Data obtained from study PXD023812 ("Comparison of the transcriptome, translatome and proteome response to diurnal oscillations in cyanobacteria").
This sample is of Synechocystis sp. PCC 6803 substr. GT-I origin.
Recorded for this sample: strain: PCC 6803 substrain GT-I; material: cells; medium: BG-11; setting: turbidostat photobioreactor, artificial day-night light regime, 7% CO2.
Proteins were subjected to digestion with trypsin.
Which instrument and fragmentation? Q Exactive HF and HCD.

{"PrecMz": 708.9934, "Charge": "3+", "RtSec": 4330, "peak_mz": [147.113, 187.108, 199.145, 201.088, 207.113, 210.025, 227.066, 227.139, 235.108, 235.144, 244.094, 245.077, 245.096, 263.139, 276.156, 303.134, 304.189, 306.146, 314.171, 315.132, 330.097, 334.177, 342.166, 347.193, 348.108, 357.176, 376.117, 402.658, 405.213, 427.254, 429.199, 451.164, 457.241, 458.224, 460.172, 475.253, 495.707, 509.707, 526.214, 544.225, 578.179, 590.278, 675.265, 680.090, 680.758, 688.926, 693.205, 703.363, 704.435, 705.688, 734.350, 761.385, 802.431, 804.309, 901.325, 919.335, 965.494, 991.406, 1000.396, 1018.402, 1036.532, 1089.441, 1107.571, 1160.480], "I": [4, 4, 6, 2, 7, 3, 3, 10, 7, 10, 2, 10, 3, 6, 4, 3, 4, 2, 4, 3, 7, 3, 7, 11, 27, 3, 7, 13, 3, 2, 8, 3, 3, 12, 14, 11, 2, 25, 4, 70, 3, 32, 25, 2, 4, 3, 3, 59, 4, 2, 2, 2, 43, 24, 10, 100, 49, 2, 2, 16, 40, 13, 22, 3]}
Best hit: (+26)-ISDSDMEDVAAYVLDQAEK
Confidence: fairly confident
Calculated mass: 2123.9569 Da | Intensity explained: 83% | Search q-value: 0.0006 | Precursor neutral mass: 2123.958 Da | Order taken from the database: I1-S2
Ion assignments: 147.113 is y1 | 199.145 is a2 | 201.088 is internal AE | 207.113 is internal AY-CO | 227.066 is internal ED-H2O | 227.139 is b2 | 235.108 is internal AY | 235.144 is internal YV-CO | 244.094 is internal DQ | 245.077 is internal ED | 263.139 is internal YV | 276.156 is y2 | 306.146 is internal AAY | 314.171 is a3 | 315.132 is internal DQA | 334.177 is internal AYV | 342.166 is b3 | 347.193 is y3 | 357.176 is internal LDQ | 376.117 is internal DME | 405.213 is internal VAAY | 429.199 is b4 | 457.241 is y4-H2O | 458.224 is y4-NH3 | 475.253 is y4 | 526.214 is b5-H2O | 544.225 is b5 | 590.278 is y5 | 675.265 is b6 | 703.363 is y6 | 802.431 is y7 | 804.309 is b7 | 901.325 is b8-H2O | 919.335 is b8 | 965.494 is y8 | 1000.396 is b9-H2O | 1018.402 is b9 | 1036.532 is y9 | 1089.441 is b10 | 1107.571 is y10 | 1160.480 is b11